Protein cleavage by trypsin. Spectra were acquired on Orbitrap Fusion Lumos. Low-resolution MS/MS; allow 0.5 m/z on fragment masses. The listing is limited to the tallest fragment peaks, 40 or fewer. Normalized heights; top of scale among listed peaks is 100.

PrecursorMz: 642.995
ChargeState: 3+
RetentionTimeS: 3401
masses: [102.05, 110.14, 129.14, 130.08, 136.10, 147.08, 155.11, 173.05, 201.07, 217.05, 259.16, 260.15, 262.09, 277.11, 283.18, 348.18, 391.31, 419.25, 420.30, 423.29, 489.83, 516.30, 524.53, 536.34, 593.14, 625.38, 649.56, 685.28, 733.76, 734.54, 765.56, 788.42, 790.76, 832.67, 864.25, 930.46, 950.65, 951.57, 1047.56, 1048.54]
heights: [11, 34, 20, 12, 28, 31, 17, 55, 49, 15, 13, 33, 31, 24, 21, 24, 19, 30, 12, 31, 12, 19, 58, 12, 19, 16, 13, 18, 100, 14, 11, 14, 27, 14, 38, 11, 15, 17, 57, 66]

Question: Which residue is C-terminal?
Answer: Lysine [K].

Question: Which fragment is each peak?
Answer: 733.76 [y14²⁺], 524.53 [y10²⁺], 1047.56 [y10], 173.05 [a2], 201.07 [b2], 864.25 [y16²⁺], 110.14 [imm(H)], 260.15 [y2], 147.08 [y1], 423.29 [y3], 136.10 [imm(Y)], 790.76 [y15²⁺], 348.18 [b3], 129.14 [y1-H2O], 593.14 [y11²⁺], 685.28 [y13²⁺], 625.38 [b12²⁺], 950.65 [y9], 649.56 [y12²⁺], 536.34 [y4], 765.56 [y7]

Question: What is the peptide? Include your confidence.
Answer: AEM[+15.9949]NPALHPGQSAAIYLK 0.99